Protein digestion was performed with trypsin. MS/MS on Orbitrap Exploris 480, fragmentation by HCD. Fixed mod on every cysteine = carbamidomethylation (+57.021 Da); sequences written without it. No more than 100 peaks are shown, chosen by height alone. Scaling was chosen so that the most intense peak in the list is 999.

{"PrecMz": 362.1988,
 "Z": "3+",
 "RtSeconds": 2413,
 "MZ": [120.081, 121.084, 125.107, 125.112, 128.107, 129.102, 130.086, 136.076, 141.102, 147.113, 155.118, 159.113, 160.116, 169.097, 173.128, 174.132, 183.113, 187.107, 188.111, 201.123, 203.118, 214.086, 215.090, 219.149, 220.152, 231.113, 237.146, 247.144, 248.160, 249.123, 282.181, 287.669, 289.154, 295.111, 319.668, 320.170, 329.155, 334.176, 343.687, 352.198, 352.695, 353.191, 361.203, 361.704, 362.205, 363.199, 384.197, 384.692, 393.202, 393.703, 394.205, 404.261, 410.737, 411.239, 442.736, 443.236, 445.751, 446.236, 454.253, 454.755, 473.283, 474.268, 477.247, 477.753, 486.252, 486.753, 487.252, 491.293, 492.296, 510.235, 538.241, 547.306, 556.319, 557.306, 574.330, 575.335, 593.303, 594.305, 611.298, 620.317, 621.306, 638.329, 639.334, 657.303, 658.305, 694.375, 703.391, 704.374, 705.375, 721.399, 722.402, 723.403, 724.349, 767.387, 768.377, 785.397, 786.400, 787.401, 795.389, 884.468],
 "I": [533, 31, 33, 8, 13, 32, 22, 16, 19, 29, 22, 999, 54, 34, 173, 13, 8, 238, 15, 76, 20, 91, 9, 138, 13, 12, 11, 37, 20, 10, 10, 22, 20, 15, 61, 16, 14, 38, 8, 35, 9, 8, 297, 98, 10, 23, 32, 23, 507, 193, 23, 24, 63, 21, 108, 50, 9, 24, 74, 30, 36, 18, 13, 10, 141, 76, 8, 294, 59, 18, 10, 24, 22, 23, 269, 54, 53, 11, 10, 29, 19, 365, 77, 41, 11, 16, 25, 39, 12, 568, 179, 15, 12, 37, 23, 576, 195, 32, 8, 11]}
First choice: LSVFM(+15.99)SRTK - very strong, 99%
Chemical formula: C47H81N13O14S | Theoretical neutral mass: 1083.5747 Da | Bonds covered: 8 of 8 | Cleavage: one end was not made by the enzyme | Residues the ladder does not order: none
What each peak is: 120.081 immonium F | 121.084 immonium F isotope | 129.102 y1-H2O+ | 130.086 y1-NH3+ | 147.113 y1+ | 159.113 internal SV-CO | 160.116 internal SV-CO isotope | 169.097 internal SV-H2O | 173.128 a2+ | 174.132 a2+ isotope | 183.113 b2-H2O+ | 187.107 internal SV | 188.111 internal SV isotope | 201.123 b2+ | 219.149 internal VF-CO | 220.152 internal VF-CO isotope | 237.146 y4-H2O++ | 247.144 internal VF | 248.160 y2+ | 282.181 b3-H2O+ | 287.669 y5-CH4SO++ | 295.111 internal FM(+15.99) | 319.668 y5++ | 320.170 y5++ isotope | 334.176 internal SVF | 361.203 y6-CH4SO++ | 361.704 y6-CH4SO++ isotope | 362.205 y6-CH4SO++ 2nd isotope | 384.197 y6-H2O++ | 384.692 y6-NH3++ | 393.202 y6++ | 393.703 y6++ isotope | 394.205 y6++ 2nd isotope | 404.261 y3+ | 410.737 y7-CH4SO++ | 411.239 y7-CH4SO++ isotope | 442.736 y7++ | 443.236 y7++ isotope | 454.253 y8-CH4SO++ | 454.755 y8-CH4SO++ isotope | 473.283 y4-H2O+ | 474.268 y4-NH3+ | 477.247 y8-H2O++ | 477.753 y8-H2O++ isotope | 486.252 y8++ | 486.753 y8++ isotope | 487.252 y8++ 2nd isotope | 491.293 y4+ | 492.296 y4+ isotope | 538.241 internal FM(+15.99)SR | 574.330 y5-CH4SO+ | 575.335 y5-CH4SO+ isotope | 620.317 y5-H2O+ | 621.306 y5-NH3+ | 638.329 y5+ | 639.334 y5+ isotope | 721.399 y6-CH4SO+ | 722.402 y6-CH4SO+ isotope | 723.403 y6-CH4SO+ 2nd isotope | 767.387 y6-H2O+ | 768.377 y6-NH3+ | 785.397 y6+ | 786.400 y6+ isotope | 787.401 y6+ 2nd isotope | 884.468 y7+